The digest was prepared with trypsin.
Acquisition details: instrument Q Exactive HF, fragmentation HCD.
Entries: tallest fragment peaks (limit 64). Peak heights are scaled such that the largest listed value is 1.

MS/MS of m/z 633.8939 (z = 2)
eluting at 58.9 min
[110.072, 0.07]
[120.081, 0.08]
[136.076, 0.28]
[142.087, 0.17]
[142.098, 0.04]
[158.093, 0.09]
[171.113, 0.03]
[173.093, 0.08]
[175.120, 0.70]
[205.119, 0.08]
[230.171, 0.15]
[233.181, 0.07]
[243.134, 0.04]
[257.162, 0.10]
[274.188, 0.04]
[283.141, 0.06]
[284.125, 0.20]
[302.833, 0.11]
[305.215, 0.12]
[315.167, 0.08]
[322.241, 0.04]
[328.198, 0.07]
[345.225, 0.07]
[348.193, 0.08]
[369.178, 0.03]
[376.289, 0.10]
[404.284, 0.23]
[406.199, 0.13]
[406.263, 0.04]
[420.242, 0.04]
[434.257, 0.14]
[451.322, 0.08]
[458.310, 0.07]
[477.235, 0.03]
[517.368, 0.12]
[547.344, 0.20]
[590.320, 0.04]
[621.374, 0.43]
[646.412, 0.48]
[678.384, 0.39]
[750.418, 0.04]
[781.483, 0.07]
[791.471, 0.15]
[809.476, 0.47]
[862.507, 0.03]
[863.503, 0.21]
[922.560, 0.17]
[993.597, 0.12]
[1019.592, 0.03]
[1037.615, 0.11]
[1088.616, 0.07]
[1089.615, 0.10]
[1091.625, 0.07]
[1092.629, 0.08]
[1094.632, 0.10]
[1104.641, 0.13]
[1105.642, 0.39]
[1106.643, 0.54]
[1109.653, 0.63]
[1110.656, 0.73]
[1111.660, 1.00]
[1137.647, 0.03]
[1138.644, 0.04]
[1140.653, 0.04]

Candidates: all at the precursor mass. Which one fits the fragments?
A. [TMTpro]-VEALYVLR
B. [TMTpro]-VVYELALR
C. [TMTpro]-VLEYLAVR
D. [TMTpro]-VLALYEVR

C, namely [TMTpro]-VLEYLAVR. Per candidate, the matched b and y ions number 3 for A, 3 for B, 13 for C and 7 for D.

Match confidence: 0.99
Assigned peaks: [(136.08, "imm Y"), (158.09, "y1-NH3"), (175.12, "y1"), (257.16, "y2-NH3"), (274.19, "y2"), (305.22, "intact tag"), (328.20, "y3-NH3"), (345.23, "y3"), (348.19, "int. YLA"), (376.29, "a1"), (404.28, "b1"), (406.20, "int. LEY"), (458.31, "y4"), (477.24, "int. EYLA"), (517.37, "b2"), (621.37, "y5"), (646.41, "b3"), (750.42, "y6"), (781.48, "a4"), (791.47, "b4-H2O"), (809.48, "b4"), (863.50, "y7"), (922.56, "b5"), (993.60, "b6")]